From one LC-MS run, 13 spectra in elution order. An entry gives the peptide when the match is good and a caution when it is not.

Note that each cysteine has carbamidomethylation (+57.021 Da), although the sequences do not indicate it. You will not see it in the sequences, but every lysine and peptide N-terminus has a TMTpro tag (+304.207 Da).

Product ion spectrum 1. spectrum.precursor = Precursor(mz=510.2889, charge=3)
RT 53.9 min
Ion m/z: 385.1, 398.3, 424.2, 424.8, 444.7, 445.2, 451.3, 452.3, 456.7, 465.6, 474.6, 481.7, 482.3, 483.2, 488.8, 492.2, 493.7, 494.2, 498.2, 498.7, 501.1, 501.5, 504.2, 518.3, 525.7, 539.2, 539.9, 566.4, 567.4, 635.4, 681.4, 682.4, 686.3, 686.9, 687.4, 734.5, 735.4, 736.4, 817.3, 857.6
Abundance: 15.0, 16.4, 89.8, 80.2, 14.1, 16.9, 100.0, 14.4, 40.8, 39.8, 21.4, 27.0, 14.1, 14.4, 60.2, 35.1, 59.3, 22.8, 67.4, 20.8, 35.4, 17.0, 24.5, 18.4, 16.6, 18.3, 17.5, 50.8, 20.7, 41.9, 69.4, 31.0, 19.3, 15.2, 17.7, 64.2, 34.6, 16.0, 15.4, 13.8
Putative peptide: NVTDIDDK at M+1 (99%)
Peaks accounted for:
mz,ion
424.2,b5^2+
451.3,y1
452.3,y1 M+1
481.7,b6^2+
504.2,prec-18^3+
518.3,b2
539.2,b7^2+
566.4,y2
567.4,y2 M+1
681.4,y3
682.4,y3 M+1
734.5,b4
735.4,b4 M+1

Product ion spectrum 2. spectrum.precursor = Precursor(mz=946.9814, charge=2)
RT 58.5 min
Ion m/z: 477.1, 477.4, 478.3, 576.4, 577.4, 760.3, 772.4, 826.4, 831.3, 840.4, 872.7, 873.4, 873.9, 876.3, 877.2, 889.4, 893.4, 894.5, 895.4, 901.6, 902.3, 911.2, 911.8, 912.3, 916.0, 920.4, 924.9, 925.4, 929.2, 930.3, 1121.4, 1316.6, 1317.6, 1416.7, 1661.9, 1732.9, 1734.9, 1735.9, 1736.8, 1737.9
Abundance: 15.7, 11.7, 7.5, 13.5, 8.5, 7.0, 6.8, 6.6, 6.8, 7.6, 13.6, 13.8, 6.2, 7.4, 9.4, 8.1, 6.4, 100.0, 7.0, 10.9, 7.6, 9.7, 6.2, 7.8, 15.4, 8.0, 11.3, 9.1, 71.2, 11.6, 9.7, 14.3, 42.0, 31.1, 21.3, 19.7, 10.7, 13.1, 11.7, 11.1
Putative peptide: GDVPVACAATVEADGR at M+1 (60%)
Peaks accounted for:
mz,ion
477.1,b2
576.4,b3
772.4,b5
889.4,y9
1316.6,y13
1317.6,a11

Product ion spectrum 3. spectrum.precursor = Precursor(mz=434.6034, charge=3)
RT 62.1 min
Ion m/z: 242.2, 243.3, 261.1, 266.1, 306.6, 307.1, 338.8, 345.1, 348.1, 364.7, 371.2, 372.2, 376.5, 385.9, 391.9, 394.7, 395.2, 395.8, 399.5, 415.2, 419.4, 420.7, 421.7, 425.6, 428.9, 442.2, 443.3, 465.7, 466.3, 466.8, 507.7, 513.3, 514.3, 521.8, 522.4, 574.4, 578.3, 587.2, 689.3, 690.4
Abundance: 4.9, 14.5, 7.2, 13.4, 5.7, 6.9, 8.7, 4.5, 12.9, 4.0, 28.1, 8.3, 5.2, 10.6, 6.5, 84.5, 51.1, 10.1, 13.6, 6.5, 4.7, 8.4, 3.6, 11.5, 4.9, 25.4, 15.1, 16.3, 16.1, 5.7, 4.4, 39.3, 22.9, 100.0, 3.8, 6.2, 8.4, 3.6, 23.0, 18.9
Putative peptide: VAVDVAAPVR at M+1 (99%)
Peaks accounted for:
mz,ion
306.6,y6^2+
371.2,y3
372.2,y3 M+1
385.9,b5-18^2+
394.7,b5^2+
442.2,y4
465.7,b7^2+
513.3,y5
574.4,b3
689.3,b4

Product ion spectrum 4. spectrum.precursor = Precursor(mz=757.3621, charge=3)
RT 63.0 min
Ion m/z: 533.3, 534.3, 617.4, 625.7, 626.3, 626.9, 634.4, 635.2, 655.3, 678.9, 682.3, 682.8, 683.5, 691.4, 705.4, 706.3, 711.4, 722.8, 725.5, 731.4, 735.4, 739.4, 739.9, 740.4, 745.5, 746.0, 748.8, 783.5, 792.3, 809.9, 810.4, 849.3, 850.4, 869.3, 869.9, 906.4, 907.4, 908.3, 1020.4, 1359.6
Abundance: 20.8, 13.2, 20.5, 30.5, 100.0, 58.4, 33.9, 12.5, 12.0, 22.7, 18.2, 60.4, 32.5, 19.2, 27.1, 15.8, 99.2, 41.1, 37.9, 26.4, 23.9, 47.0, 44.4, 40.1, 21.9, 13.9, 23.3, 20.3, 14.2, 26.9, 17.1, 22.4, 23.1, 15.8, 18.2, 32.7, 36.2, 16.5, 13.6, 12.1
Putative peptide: SGTGEEWQALGGSATDADGR at M+1 (70%); or SGTGEEWQ(+0.98)ALGGSATDADGR (20%)
Deamidation and a 13C precursor both add about 1 Da.
Peaks accounted for under the best match:
mz,ion
533.3,y5
634.4,y6
635.2,y6 M+1
682.8,b10^2+
705.4,y7
706.3,y7 M+1
739.4,b12^2+
792.3,y8
849.3,y9
869.3,b15^2+
906.4,y10

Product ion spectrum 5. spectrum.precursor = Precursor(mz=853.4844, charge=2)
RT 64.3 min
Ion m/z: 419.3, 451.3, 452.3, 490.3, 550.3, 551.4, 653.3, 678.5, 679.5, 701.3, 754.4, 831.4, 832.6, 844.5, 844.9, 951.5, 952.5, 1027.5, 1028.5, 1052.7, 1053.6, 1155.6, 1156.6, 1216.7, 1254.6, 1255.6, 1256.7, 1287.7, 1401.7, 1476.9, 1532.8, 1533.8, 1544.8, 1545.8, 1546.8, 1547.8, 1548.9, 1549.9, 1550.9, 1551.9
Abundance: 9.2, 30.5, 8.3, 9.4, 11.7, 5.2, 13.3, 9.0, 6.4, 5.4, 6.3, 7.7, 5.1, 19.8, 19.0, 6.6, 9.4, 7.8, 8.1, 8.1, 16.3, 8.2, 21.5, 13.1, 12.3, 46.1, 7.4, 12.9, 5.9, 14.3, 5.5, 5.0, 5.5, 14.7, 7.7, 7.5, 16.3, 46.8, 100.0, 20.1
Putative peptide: NAYTCLQVK at M+1 (95%)
Peaks accounted for:
mz,ion
419.3,b1
451.3,y1
452.3,y1 M+1
490.3,b2
550.3,y2
551.4,y2 M+1
653.3,b3
678.5,y3
754.4,b4
844.9,prec-17^2+
951.5,y5
1027.5,b6
1052.7,y6
1155.6,b7
1254.6,b8

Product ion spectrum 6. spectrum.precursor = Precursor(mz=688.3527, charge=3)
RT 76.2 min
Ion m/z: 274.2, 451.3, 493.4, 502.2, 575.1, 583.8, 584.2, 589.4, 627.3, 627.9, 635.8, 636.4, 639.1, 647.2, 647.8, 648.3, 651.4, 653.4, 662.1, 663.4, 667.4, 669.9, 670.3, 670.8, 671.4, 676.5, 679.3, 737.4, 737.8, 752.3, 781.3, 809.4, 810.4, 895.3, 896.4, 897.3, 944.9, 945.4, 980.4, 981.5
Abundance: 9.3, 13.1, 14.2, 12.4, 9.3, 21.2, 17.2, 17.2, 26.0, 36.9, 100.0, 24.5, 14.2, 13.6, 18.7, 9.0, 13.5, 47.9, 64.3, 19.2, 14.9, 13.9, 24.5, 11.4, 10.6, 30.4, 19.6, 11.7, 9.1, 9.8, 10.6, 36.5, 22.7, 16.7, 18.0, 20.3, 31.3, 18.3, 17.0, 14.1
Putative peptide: GTTVTTDWSGYSDLVR at M+1 (90%)
Peaks accounted for:
mz,ion
274.2,y2
502.2,y4
583.8,b8^2+
589.4,y5
627.3,b9^2+
663.4,b4
737.4,b11^2+
752.3,y6
781.3,b12^2+
809.4,y7
810.4,y7 M+1
896.4,y8
944.9,b15^2+
980.4,b7

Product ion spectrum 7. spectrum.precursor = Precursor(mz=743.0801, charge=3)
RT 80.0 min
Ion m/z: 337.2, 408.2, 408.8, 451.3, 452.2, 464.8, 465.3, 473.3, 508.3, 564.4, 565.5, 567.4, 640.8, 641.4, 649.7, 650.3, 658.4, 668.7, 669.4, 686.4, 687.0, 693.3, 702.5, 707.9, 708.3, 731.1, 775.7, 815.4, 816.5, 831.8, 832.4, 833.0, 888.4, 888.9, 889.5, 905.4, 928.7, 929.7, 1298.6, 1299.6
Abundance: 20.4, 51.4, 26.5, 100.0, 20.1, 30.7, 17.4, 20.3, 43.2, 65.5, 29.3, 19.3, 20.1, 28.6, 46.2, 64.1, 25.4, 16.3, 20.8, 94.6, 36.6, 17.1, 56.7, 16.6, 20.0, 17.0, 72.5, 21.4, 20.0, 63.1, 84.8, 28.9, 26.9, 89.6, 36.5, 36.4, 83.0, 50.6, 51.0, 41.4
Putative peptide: AIIAAALPANDDDYGK at M+1 (85%)
Peaks accounted for:
mz,ion
451.3,y1
452.2,y1 M+1
508.3,y2
640.8,y9-18^2+
650.3,y9^2+
815.4,b6
888.9,b15^2+
928.7,b7
929.7,b7 M+1
1298.6,y9
1299.6,y9 M+1

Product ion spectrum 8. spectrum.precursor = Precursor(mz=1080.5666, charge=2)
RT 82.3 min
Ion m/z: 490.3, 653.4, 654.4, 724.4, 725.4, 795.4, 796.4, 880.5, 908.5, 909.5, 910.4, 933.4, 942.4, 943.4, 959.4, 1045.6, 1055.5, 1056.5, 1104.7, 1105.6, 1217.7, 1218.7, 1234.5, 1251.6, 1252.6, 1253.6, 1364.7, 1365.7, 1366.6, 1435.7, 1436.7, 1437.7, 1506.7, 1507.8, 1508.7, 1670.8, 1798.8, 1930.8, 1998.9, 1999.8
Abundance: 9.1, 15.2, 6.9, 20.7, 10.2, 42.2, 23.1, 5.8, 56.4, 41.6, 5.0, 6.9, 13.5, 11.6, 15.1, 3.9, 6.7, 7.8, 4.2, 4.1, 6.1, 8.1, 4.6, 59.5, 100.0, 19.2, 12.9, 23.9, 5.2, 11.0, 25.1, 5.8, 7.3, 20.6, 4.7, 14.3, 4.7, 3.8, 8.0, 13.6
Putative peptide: GGAYAALPVISQASCFSR at M+1 (90%)
Peaks accounted for:
mz,ion
490.3,b3
653.4,b4
654.4,b4 M+1
724.4,b5
725.4,b5 M+1
795.4,b6
796.4,b6 M+1
880.5,a7
908.5,b7
909.5,b7 M+1
942.4,y8
1055.5,y9
1104.7,b9
1217.7,b10
1234.5,y11-17
1251.6,y11
1364.7,y12
1435.7,y13
1506.7,y14

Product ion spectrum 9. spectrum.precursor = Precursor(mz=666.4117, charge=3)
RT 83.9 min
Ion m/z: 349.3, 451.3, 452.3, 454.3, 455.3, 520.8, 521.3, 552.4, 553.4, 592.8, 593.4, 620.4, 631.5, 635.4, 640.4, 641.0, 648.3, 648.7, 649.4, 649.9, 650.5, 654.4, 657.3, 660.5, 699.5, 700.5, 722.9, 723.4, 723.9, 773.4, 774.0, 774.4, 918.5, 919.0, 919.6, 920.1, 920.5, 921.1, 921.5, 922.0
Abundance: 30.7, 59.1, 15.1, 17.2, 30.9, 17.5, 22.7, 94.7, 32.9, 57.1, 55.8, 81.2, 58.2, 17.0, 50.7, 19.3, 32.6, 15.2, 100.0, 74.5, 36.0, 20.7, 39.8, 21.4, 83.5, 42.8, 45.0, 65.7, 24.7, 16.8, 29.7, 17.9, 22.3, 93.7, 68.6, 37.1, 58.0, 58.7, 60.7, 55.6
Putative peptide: RLNAPALGSLFTK at M+1 (55%)
Peaks accounted for:
mz,ion
451.3,y1
452.3,y1 M+1
521.3,b7^2+
552.4,y2
553.4,y2 M+1
592.8,b9^2+
649.4,b10^2+
699.5,y3
700.5,y3 M+1
722.9,b11^2+
773.4,b12^2+

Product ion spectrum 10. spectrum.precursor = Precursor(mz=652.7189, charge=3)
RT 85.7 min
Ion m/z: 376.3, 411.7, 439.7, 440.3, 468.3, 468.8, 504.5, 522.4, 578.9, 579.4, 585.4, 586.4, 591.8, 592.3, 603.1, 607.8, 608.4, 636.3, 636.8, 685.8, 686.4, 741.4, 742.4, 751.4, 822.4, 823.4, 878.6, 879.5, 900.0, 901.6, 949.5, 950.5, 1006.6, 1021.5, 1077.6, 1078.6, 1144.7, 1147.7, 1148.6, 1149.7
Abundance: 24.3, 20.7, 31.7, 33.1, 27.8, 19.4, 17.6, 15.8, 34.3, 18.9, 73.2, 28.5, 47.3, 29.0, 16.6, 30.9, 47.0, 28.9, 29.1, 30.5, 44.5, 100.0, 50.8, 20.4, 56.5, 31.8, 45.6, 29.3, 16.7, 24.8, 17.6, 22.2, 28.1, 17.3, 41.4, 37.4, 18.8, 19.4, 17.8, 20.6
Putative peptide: AFVEAIAAHGVPVTIR at M+1 (99%)
Peaks accounted for:
mz,ion
376.3,b1
411.7,b5^2+
440.3,y8^2+
468.3,b6^2+
585.4,y5
586.4,y5 M+1
603.1,y12^2+
607.8,b9^2+
636.8,b10^2+
686.4,b11^2+
741.4,y7
742.4,y7 M+1
751.4,b4
822.4,b5
823.4,b5 M+1
878.6,y8
879.5,y8 M+1
949.5,y9
1006.6,b7
1077.6,b8

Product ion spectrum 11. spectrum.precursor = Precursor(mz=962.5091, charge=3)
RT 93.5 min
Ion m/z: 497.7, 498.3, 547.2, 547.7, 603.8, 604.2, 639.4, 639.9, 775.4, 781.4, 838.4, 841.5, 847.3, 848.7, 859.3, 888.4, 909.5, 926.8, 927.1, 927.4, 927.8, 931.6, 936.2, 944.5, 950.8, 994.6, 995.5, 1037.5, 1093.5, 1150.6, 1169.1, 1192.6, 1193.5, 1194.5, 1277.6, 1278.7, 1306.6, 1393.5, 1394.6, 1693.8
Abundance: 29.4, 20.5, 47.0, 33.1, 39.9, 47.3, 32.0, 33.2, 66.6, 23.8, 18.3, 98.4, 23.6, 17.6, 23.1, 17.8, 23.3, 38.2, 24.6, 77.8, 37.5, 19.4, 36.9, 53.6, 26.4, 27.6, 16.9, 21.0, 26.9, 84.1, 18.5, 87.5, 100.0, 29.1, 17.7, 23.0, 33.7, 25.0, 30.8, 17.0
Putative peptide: EN(+0.98)GAGLFVLALTSNPEGAEVQHAVR at M+1 (55%)
Peaks accounted for:
mz,ion
547.2,b8^2+
603.8,b9^2+
639.4,b10^2+
781.4,b13-18^2+ or b13-17^2+
838.4,y7
847.3,b6
909.5,y8
994.6,b7
995.5,b7 M+1
1093.5,b8
1169.1,y23^2+
1192.6,y11
1277.6,b10
1306.6,y12
1393.5,y13

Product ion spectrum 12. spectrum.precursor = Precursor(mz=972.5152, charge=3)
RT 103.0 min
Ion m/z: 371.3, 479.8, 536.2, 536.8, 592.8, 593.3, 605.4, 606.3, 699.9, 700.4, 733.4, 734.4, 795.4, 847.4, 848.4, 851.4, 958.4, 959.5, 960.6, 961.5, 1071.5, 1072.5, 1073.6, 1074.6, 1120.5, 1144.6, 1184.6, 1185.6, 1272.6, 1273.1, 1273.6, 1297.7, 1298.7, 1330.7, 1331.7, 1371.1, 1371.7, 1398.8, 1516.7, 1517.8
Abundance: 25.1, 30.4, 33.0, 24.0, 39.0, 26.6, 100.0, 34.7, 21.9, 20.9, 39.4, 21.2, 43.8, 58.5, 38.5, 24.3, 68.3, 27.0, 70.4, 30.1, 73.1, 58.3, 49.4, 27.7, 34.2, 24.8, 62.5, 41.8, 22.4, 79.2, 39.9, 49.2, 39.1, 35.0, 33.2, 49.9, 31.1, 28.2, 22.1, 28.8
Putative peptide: TEEMYILLTGEGEALLNGAPHPVR at M+1 (95%)
Peaks accounted for:
mz,ion
371.3,y3
605.4,y5
606.3,y5 M+1
699.9,b9^2+
733.4,y7
734.4,y7 M+1
795.4,b4
847.4,y8
848.4,y8 M+1
958.4,b5
959.5,b5 M+1
960.6,y9
961.5,y9 M+1
1071.5,b6
1072.5,b6 M+1
1073.6,y10
1074.6,y10 M+1
1120.5,b18^2+
1144.6,y11
1184.6,b7
1185.6,b7 M+1
1273.1,b21^2+
1273.6,y12
1297.7,b8
1298.7,b8 M+1
1330.7,y13
1331.7,y13 M+1
1371.1,b23^2+
1398.8,b9
1516.7,y15

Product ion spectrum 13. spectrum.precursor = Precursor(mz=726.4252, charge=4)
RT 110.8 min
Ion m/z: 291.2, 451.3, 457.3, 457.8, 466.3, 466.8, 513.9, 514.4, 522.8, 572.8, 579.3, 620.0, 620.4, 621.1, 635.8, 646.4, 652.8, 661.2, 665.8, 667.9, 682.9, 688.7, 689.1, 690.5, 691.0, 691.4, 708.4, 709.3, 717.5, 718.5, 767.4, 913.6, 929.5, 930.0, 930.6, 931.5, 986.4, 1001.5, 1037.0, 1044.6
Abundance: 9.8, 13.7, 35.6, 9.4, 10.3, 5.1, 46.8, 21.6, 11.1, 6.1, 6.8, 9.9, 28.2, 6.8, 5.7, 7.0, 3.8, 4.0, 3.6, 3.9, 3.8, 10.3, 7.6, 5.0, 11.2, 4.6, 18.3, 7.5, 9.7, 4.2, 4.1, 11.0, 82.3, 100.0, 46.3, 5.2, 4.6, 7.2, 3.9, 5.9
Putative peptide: EIVALTLPDLAQVPAVAATLDHLAR at M+1 (55%)
Peaks accounted for:
mz,ion
466.3,b6^2+
522.8,b7^2+
646.4,b3
717.5,b4
718.5,b4 M+1
913.6,b6-18
930.0,y18^2+
986.4,y19^2+
1044.6,b7

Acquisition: This sample is of Streptomyces formicae origin. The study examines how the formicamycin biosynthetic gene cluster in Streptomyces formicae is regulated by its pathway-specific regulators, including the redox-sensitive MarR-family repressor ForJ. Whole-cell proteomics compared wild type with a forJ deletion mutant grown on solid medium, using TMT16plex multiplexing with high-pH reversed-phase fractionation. Experimental condition: material: whole-cell biomass; medium: SFM agar; time: 5 days growth. Protease used: trypsin. Instrument: Orbitrap Eclipse (fragmentation by CID). Fragment tolerance: 0.5 m/z.